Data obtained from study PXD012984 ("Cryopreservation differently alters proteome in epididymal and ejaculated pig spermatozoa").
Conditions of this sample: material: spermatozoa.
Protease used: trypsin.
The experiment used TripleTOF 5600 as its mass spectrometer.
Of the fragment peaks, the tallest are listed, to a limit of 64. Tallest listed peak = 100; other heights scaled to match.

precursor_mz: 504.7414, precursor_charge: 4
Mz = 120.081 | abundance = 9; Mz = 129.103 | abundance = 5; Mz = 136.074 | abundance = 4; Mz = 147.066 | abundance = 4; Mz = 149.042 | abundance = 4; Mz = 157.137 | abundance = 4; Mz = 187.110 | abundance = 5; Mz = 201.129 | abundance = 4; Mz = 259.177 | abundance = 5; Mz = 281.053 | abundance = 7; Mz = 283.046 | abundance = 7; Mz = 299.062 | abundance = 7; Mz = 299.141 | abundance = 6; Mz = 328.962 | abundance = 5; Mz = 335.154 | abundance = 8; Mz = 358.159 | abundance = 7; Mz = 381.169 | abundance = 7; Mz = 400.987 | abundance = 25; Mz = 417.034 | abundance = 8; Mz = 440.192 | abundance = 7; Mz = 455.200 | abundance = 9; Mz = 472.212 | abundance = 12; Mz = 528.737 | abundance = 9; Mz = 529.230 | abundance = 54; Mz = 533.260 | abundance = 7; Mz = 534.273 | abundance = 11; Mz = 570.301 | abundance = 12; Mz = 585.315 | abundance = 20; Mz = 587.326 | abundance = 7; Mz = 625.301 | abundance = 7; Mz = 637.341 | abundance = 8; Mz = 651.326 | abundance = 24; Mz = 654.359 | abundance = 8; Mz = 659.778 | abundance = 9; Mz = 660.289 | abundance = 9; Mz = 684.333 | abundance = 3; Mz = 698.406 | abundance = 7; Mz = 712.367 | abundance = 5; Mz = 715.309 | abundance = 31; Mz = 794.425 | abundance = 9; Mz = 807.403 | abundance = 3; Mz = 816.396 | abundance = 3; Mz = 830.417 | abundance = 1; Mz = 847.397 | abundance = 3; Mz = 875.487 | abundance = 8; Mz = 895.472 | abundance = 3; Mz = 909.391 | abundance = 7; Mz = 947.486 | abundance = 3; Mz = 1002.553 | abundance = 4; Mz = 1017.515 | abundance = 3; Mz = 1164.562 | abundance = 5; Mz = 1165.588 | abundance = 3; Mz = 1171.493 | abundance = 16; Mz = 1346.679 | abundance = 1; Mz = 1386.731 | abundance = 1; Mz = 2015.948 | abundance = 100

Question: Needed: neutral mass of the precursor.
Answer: Taking the proton mass 1.00728 off the m/z and then multiplying by 4 gives 2014.936 Da.

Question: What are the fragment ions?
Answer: y2 +C(+57.02)R = 335.154; y3 +H = 472.212; y4 +G = 529.230; y5 +W = 715.309; y5^2+ = 358.159; y7 +GH = 909.391; y7^2+ = 455.200; y8^2+ +F = 528.737; y9 +D = 1171.493; y10^2+ +F = 659.778; y10^3+ = 440.192; b5 = 570.301; b6 +K = 698.406; b10 = 1164.562; b11^2+ +H = 651.326; parent = 2015.948; GHW internal = 381.169; immonium F = 120.081

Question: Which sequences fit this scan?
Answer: LGRNEKFDFGHWGHC(+57.02)R (0.99)